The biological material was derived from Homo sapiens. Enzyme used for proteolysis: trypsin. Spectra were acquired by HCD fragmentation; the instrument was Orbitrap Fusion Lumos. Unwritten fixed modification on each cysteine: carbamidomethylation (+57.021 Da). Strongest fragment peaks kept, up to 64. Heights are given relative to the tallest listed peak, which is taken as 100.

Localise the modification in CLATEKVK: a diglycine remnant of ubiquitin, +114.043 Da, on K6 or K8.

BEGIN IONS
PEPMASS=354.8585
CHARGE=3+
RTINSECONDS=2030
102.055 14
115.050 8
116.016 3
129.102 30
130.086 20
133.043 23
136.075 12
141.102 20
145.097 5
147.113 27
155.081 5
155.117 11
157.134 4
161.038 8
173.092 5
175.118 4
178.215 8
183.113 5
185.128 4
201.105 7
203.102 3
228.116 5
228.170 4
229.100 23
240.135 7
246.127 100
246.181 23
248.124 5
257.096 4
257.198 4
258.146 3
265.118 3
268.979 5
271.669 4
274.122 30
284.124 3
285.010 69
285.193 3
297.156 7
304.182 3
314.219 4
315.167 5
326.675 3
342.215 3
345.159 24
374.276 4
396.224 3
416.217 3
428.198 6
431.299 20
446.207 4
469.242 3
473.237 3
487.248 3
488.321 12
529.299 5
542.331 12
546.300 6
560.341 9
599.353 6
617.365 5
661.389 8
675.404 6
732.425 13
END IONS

y1 at 147.113 and y2 at 246.181 can be matched with the modification on K6, but not with it on K8. The position is K6, as in CLATEK[GG]VK.

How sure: 99%
Ion assignments: immonium E = 102.055, y1-H2O = 129.102, y1-NH3 = 130.086, a1 = 133.043, int AT-CO = 145.097, y1 = 147.113, int AT-H2O = 155.081, int LA-CO = 157.134, int AT = 173.092, int LA = 185.128, y2-H2O = 228.170, a2 = 246.127, y2 = 246.181, b2 = 274.122, int K[GG]V-CO = 314.219, int K[GG]V = 342.215, b3 = 345.159, b4-H2O = 428.198, b4 = 446.207, int TEK[GG] = 473.237, y3 = 488.321, y4-H2O = 599.353, y4 = 617.365